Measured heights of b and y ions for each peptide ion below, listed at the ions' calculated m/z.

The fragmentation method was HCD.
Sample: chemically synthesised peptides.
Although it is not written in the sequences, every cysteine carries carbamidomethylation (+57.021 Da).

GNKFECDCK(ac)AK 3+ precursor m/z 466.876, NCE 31
(147.113 34) "y1"; (172.072 15) "b2"; (218.150 49) "y2"; (274.647 12) "y4^2+"; (300.167 5) "b3";
(388.255 67) "y3"; (447.235 18) "b4"; (548.286 100) "y4"; (576.278 20) "b5"; (614.278 43) "y9^2+";
(663.313 79) "y5"; (823.344 37) "y6"; (851.335 4) "b7"; (952.386 19) "y7"; (1011.366 4) "b8";
(1099.455 17) "y8"

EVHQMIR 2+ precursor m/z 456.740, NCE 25
(175.119 10) "y1"; (229.118 16) "b2"; (288.203 4) "y2"; (342.684 100) "y5^2+"; (366.177 9) "b3";
(392.218 12) "y6^2+"; (419.243 14) "y3"; (494.236 3) "b4"; (547.302 32) "y4"; (625.276 1) "b5"

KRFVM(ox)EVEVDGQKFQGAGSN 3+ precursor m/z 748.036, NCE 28
(133.061 100) "y1"; (220.093 39) "y2"; (277.114 21) "y3"; (285.203 3) "b2"; (339.691 2) "b5^2+";
(348.151 5) "y4"; (404.213 15) "b6^2+"; (405.173 19) "y5"; (453.747 33) "b7^2+"; (468.730 5) "y9^2+";
(518.268 62) "b8^2+"; (531.340 8) "b4"; (533.231 7) "y6"; (567.802 21) "b9^2+"; (625.316 24) "b10^2+";
(653.827 5) "b11^2+"; (678.376 7) "b5"; (680.300 7) "y7"; (717.856 13) "b12^2+"; (718.344 10) "y14^2+";
(781.903 10) "b13^2+"; (807.418 15) "b6"; (808.395 17) "y8"; (855.438 14) "b14^2+"; (906.487 16) "b7";
(919.467 21) "b15^2+"; (936.453 7) "y9"; (947.978 8) "b16^2+"; (983.496 20) "b17^2+"; (993.475 15) "y10";
(1012.007 12) "b18^2+"; (1035.529 26) "b8"; (1055.523 14) "b19^2+"; (1108.502 23) "y11"; (1134.598 9) "b9";
(1207.570 9) "y12"; (1249.625 8) "b10"; (1336.613 4) "y13"; (1434.705 5) "b12"; (1435.681 3) "y14"

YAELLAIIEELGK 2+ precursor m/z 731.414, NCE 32
(147.113 5) "y1"; (204.134 20) "y2"; (235.108 100) "b2"; (317.218 28) "y3"; (364.150 87) "b3";
(446.261 23) "y4"; (477.234 27) "b4"; (575.304 27) "y5"; (590.318 6) "b5"; (661.356 8) "b6";
(688.388 39) "y6"; (774.440 1) "b7"; (801.472 36) "y7"; (872.509 71) "y8"; (985.593 42) "y9";
(1098.677 15) "y10"; (1227.719 12) "y11"; (1298.757 4) "y12"

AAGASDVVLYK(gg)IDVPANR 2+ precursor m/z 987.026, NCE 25
(175.119 5) "y1"; (200.103 4) "b3"; (271.140 5) "b4"; (289.162 2) "y2"; (358.172 2) "b5";
(360.199 2) "y3"; (457.252 100) "y4"; (473.199 9) "b6"; (556.320 26) "y5"; (572.267 20) "b7";
(671.347 50) "y6"; (784.431 40) "y7"; (947.483 12) "b10"; (1026.569 29) "y8"; (1189.632 33) "y9";
(1302.716 26) "y10"; (1401.785 12) "y11"; (1417.732 4) "b13"; (1516.801 8) "b14"

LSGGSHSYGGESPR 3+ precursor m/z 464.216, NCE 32
(175.119 6) "y1"; (201.123 12) "b2"; (272.172 6) "y2"; (359.204 16) "y3"; (488.246 3) "y4";
(495.225 25) "y9^2+"; (538.741 7) "y10^2+"; (545.268 8) "y5"; (567.252 8) "y11^2+"; (595.763 44) "y12^2+";
(602.289 36) "y6"; (639.279 100) "y13^2+"; (765.353 35) "y7"; (852.385 57) "y8"; (989.444 5) "y9"